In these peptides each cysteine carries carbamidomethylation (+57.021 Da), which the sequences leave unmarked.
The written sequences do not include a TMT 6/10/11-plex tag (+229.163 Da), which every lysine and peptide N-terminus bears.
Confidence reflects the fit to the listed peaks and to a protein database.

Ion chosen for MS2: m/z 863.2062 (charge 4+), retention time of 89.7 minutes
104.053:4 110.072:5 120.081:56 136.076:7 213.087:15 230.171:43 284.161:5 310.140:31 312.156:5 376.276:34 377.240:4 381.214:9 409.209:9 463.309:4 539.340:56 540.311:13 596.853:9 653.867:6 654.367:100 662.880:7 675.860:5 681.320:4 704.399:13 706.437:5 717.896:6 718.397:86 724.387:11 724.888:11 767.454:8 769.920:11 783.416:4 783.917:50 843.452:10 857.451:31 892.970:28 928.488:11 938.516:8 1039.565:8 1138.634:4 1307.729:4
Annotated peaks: 376.276 [y1 +K] | 539.340 [y2 +Y] | 654.367 [y3 +D] | 767.454 [y4 +L] | 938.516 [y6 +GN] | 1039.565 [y7 +T] | 1138.634 [y8 +V] | 675.860 [y10++ +PD] | 724.387 [y11++ +P] | 377.240 [b1 +F] | 540.311 [b5++] | 596.853 [b6++ +I] | 1307.729 [b7 +D] | 718.397 [b8++ +Q] | 783.917 [b9++ +M] | 857.451 [b10++ +F] | 892.970 [b11++ +A] | 928.488 [b12++ +A] | 213.087 [int(PD)] | 310.140 [int(PPD)] | 312.156 [int(PDV)] | 409.209 [int(PPDV)] | 104.053 [immonium M] | 120.081 [immonium F] | 136.076 [immonium Y] | 230.171 [whole tag] | 724.888 [y11++ isotope]
ID: FSKEEIDQMFAAFPPDVTGNLDYK, confident
Modified residues: only the fixed ones; Calculated mass: 3448.7833 Da; Share of listed intensity explained: 88%; Bond coverage: 18 of 23; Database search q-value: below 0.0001; Protein: Myosin regulatory light chain 2, ventricular/cardiac muscle isoform (Myl2, P51667); Position in protein: 130-153; Precursor neutral mass: 3448.796 Da

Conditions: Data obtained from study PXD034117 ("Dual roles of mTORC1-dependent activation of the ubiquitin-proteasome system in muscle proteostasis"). Species: Mus musculus. Sample conditions: material: skeletal muscle. The proteins had been digested by trypsin. Mass spectrometer: Q Exactive HF.